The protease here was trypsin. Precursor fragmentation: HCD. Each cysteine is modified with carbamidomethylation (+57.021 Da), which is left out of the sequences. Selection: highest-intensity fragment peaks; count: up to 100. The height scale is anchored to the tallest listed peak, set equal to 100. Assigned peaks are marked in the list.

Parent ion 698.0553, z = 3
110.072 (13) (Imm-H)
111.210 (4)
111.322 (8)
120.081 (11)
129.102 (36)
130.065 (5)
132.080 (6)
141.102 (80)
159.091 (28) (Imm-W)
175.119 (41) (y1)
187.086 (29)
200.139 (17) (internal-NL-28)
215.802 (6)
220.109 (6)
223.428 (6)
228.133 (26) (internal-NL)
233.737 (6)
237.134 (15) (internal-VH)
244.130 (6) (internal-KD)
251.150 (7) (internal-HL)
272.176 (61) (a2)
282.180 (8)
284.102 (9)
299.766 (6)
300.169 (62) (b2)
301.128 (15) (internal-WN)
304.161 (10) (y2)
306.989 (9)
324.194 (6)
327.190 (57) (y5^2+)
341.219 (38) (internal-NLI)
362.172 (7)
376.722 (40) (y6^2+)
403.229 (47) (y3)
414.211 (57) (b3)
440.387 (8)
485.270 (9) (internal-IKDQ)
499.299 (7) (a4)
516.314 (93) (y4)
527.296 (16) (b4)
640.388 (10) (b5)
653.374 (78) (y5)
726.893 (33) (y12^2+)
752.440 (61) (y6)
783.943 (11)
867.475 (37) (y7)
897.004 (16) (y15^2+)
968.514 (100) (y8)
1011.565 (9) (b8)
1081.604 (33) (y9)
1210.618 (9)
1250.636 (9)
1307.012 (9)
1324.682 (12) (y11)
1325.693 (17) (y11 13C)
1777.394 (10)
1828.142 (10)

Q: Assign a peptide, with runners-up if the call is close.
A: {"LWNLIKDQITDVHLVER": 0.99}

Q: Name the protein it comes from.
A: Ubl carboxyl-terminal hydrolase 18 (USP18, Q9UMW8), residues 147 to 163.